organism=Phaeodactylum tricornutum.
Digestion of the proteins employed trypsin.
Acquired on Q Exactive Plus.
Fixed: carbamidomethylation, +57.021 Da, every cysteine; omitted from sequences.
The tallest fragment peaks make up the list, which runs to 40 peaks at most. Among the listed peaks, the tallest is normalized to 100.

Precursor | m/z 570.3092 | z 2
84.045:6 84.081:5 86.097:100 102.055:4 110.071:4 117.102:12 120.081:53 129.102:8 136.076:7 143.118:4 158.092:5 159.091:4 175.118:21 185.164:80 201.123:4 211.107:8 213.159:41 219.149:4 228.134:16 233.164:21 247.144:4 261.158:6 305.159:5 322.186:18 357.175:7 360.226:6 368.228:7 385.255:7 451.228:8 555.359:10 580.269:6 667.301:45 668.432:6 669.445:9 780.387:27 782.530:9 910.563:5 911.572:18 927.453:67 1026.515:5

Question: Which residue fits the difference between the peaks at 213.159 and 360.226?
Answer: Delta = 147.067; match: phenylalanine (F) (residue mass 147.068).

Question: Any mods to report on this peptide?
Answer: No, there is none to report.

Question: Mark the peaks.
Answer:
  86.097 L/I immonium
  185.164 a2
  927.453 y7
  120.081 F immonium
  667.301 y5
  213.159 b2
  780.387 y6
  175.118 y1
  233.164 internal-FL-CO
  322.186 y2
  451.228 y3
  360.226 b3
  261.158 internal-FL
  580.269 y4
  84.045 E-H2O immonium
  305.159 y2-NH3
  1026.515 y8
  158.092 y1-NH3
  201.123 internal-LS
  219.149 internal-VF-CO
  102.055 E immonium
  247.144 internal-VF

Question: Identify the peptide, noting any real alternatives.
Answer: LVFLSEEFR
Certainty: confident, 99%
Apparently also in the isolation window: VQELLGIPIR, 2+, precursor 569.35. Ions: b2 228.134, b3 357.175, y3 385.255, y5 555.359, y8 910.563